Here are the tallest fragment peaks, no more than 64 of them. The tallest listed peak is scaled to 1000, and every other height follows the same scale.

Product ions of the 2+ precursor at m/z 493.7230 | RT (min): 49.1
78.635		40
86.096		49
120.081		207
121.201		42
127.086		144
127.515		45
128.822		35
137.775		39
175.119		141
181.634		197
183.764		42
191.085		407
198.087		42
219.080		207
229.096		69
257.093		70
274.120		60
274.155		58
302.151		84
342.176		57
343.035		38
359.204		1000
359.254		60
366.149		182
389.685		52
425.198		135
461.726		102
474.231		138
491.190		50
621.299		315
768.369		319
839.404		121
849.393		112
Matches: {"M(ox)AFFDPSR": "almost certain"}
Modifications: oxidation on M1
Chemical formula: C44H63N11O13S
Monoisotopic mass: 985.4328 Da
Explained intensity: 70%
Bond coverage: 6 of 7
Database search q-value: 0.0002
Identified fragments:
175.12	y1 +R
359.20	y3 +PS
474.23	y4 +D
621.30	y5 +F
768.37	y6 +F
839.40	y7 +A
219.08	b2 +M(ox)A
366.15	b3 +F
342.18	y3-NH3
302.15	y5-H2O^2+
191.09	a2
461.73	p-CH4SO^2+
120.08	F immonium

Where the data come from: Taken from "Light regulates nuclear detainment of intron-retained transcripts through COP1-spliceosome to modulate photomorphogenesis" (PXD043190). Biological source: Arabidopsis thaliana. The sample: genotype: DCS3 overexpression (HA tag); treatment: immunoprecipitation bait DCS3 (HA tag). The enzyme used for digestion was trypsin. Instrument = Orbitrap Fusion; fragmentation = HCD.